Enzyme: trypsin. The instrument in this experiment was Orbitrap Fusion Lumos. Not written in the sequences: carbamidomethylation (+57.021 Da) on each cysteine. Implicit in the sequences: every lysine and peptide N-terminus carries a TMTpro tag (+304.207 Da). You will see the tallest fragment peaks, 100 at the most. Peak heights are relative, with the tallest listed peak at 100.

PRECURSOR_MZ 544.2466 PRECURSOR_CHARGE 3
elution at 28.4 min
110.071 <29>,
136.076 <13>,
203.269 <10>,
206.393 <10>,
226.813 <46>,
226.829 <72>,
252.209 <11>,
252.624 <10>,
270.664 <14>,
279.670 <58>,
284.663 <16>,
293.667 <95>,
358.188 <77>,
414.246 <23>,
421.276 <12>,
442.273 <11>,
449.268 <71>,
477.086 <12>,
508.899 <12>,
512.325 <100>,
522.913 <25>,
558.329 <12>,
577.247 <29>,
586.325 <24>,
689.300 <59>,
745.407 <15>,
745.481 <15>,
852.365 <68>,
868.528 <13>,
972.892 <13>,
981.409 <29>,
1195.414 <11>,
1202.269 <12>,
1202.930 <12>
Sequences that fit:
1. GSHEYCDVM(ox)GR - 80%
Labelled peaks: 110.071 imm. H; 136.076 imm. Y; 284.663 b3-H2O^2+; 293.667 b3^2+; 358.188 b4^2+; 414.246 y4-CH4SO; 421.276 a2; 449.268 b2; 522.913 precursor-CH4SO^3+; 558.329 a3; 577.247 b7^2+; 586.325 b3; 689.300 y6-CH4SO; 852.365 y7-CH4SO; 981.409 y8-CH4SO